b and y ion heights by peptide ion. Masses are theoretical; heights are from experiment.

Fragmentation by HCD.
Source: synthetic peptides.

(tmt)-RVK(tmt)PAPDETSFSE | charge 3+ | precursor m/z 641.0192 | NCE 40
1. 148.060 | 660 <y(1)>
2. 193.639 | 20 <b(1)++>
3. 235.092 | 650 <y(2)>
4. 382.161 | 30 <y(3)>
5. 386.271 | 80 <b(1)>
6. 421.802 | 130 <b(3)++>
7. 485.340 | 370 <b(2)>
8. 505.847 | 200 <b(5)++>
9. 611.887 | 1000 <b(7)++>
10. 676.409 | 500 <b(8)++>
11. 726.932 | 240 <b(9)++>
12. 770.448 | 220 <b(10)++>

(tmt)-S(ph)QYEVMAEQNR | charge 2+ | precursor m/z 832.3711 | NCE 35
1. 175.119 | 1000 <y(1)>
2. 289.162 | 240 <y(2)>
3. 397.169 | 450 <b(1)>
4. 417.220 | 880 <y(3)>
5. 546.263 | 130 <y(4)>
6. 617.300 | 400 <y(5)>
7. 688.290 | 100 <b(3)>
8. 748.341 | 570 <y(6)>
9. 817.333 | 290 <b(4)>
10. 847.409 | 580 <y(7)>
11. 916.401 | 330 <b(5)>
12. 976.452 | 390 <y(8)>
13. 1047.442 | 100 <b(6)>
14. 1139.515 | 290 <y(9)>
15. 1267.574 | 290 <y(10)>

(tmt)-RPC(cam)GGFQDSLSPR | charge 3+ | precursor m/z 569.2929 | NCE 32
1. 175.119 | 90 <y(1)>
2. 193.639 | 40 <b(1)++>
3. 272.172 | 80 <y(2)>
4. 322.181 | 10 <b(3)++>
5. 350.692 | 20 <b(4)++>
6. 359.204 | 80 <y(3)>
7. 379.202 | 30 <b(5)++>
8. 386.271 | 30 <b(1)>
9. 452.737 | 50 <b(6)++>
10. 472.288 | 60 <y(4)>
11. 483.324 | 10 <b(2)>
12. 516.766 | 110 <b(7)++>
13. 559.320 | 620 <y(5)>
14. 574.279 | 1000 <b(8)++>
15. 617.795 | 260 <b(9)++>
16. 674.347 | 430 <y(6)>
17. 717.854 | 280 <b(11)++>
18. 757.398 | 10 <b(5)>
19. 766.380 | 50 <b(12)++>
20. 802.405 | 110 <y(7)>
21. 904.466 | 20 <b(6)>
22. 949.474 | 30 <y(8)>
23. 1006.495 | 30 <y(9)>
24. 1063.517 | 30 <y(10)>
25. 1234.584 | 20 <b(9)>
26. 1320.600 | 20 <y(12)>

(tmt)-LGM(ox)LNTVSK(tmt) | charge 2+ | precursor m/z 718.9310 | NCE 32
1. 343.254 | 1000 <b(1)>
2. 376.276 | 818 <y(1)>
3. 400.276 | 364 <b(2)>
4. 463.308 | 909 <y(2)>
5. 547.311 | 182 <b(3)>
6. 562.376 | 545 <y(3)>
7. 660.395 | 182 <b(4)>
8. 663.424 | 545 <y(4)>
9. 774.438 | 182 <b(5)>
10. 777.467 | 545 <y(5)>
11. 875.486 | 182 <b(6)>
12. 890.551 | 545 <y(6)>
13. 974.554 | 273 <b(7)>
14. 1061.586 | 91 <b(8)>
15. 1094.608 | 364 <y(8)>

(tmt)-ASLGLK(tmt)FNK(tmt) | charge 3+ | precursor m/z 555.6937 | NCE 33
1. 301.207 | 800 <b(1)>
2. 376.276 | 340 <y(1)>
3. 388.239 | 220 <b(2)>
4. 490.319 | 370 <y(2)>
5. 497.826 | 550 <y(4)++>
6. 501.323 | 250 <b(3)>
7. 514.847 | 1000 <b(6)++>
8. 554.368 | 120 <y(5)++>
9. 558.345 | 160 <b(4)>
10. 582.879 | 590 <y(6)++>
11. 588.381 | 270 <b(7)++>
12. 637.387 | 360 <y(3)>
13. 639.421 | 250 <y(7)++>
14. 645.403 | 270 <b(8)++>
15. 682.937 | 660 <y(8)++>

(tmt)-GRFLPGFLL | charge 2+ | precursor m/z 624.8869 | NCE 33
1. 132.102 | 80 <y(1)>
2. 245.186 | 300 <y(2)>
3. 352.226 | 120 <b(4)++>
4. 400.753 | 70 <b(5)++>
5. 429.263 | 140 <b(6)++>
6. 443.293 | 40 <b(2)>
7. 481.795 | 10 <y(8)++>
8. 502.798 | 860 <b(7)++>
9. 546.329 | 270 <y(5)>
10. 559.340 | 1000 <b(8)++>
11. 590.361 | 30 <b(3)>
12. 659.413 | 30 <y(6)>
13. 703.445 | 110 <b(4)>
14. 857.519 | 50 <b(6)>
15. 1004.588 | 160 <b(7)>
16. 1117.672 | 20 <b(8)>

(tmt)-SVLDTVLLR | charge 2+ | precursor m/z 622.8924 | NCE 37
1. 175.119 | 720 <y(1)>
2. 288.203 | 60 <y(2)>
3. 317.202 | 230 <b(1)>
4. 401.287 | 60 <y(3)>
5. 416.271 | 220 <b(2)>
6. 500.355 | 40 <y(4)>
7. 529.355 | 160 <b(3)>
8. 601.403 | 1000 <y(5)>
9. 644.382 | 980 <b(4)>
10. 716.430 | 160 <y(6)>
11. 745.429 | 720 <b(5)>
12. 829.514 | 230 <y(7)>
13. 844.498 | 780 <b(6)>
14. 928.583 | 210 <y(8)>
15. 957.582 | 520 <b(7)>
16. 1070.666 | 180 <b(8)>

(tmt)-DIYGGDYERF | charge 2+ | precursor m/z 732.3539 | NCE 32
1. 166.086 | 30 <y(1)>
2. 322.187 | 150 <y(2)>
3. 345.197 | 340 <b(1)>
4. 451.230 | 20 <y(3)>
5. 458.281 | 190 <b(2)>
6. 614.293 | 630 <y(4)>
7. 621.345 | 160 <b(3)>
8. 649.814 | 190 <b(9)++>
9. 678.366 | 90 <b(4)>
10. 735.387 | 80 <b(5)>
11. 786.342 | 30 <y(6)>
12. 843.363 | 140 <y(7)>
13. 850.414 | 1000 <b(6)>
14. 1006.427 | 280 <y(8)>
15. 1013.478 | 210 <b(7)>
16. 1119.510 | 350 <y(9)>
17. 1142.520 | 230 <b(8)>

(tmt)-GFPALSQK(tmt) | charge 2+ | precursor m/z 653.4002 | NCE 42
1. 287.192 | 1000 <b(1)>
2. 376.276 | 680 <y(1)>
3. 434.260 | 830 <b(2)>
4. 436.774 | 30 <y(6)++>
5. 504.334 | 230 <y(2)>
6. 531.313 | 120 <b(3)>
7. 591.366 | 510 <y(3)>
8. 602.350 | 430 <b(4)>
9. 704.450 | 200 <y(4)>
10. 715.434 | 270 <b(5)>
11. 775.488 | 110 <y(5)>
12. 802.466 | 90 <b(6)>
13. 872.540 | 460 <y(6)>
14. 930.525 | 20 <b(7)>
15. 1019.609 | 40 <y(7)>

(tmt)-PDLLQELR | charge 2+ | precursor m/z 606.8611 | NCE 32
1. 175.119 | 430 <y(1)>
2. 288.203 | 1000 <y(2)>
3. 417.246 | 20 <y(3)>
4. 442.250 | 590 <b(2)>
5. 545.304 | 40 <y(4)>
6. 555.334 | 180 <b(3)>
7. 658.388 | 70 <y(5)>
8. 668.418 | 260 <b(4)>
9. 771.472 | 510 <y(6)>
10. 796.477 | 250 <b(5)>
11. 886.499 | 50 <y(7)>
12. 925.519 | 860 <b(6)>
13. 1038.603 | 190 <b(7)>

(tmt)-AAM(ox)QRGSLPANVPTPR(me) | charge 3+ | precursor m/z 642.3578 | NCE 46
1. 189.135 | 520 <y(1)>
2. 286.187 | 510 <y(2)>
3. 301.207 | 730 <b(1)>
4. 372.244 | 840 <b(2)>
5. 430.734 | 40 <b(6)++>
6. 433.248 | 240 <y(8)++>
7. 474.250 | 40 <b(7)++>
8. 484.288 | 660 <y(4)>
9. 519.280 | 160 <b(3)>
10. 530.792 | 200 <b(8)++>
11. 579.319 | 60 <b(9)++>
12. 583.356 | 220 <y(5)>
13. 614.837 | 140 <b(10)++>
14. 639.867 | 1000 <y(12)++>
15. 671.859 | 180 <b(11)++>
16. 697.399 | 200 <y(6)>
17. 703.897 | 220 <y(13)++>
18. 768.436 | 240 <y(7)>
19. 865.489 | 850 <y(8)>
20. 978.573 | 200 <y(9)>
21. 1065.605 | 110 <y(10)>
22. 1122.627 | 360 <y(11)>
23. 1278.728 | 70 <y(12)>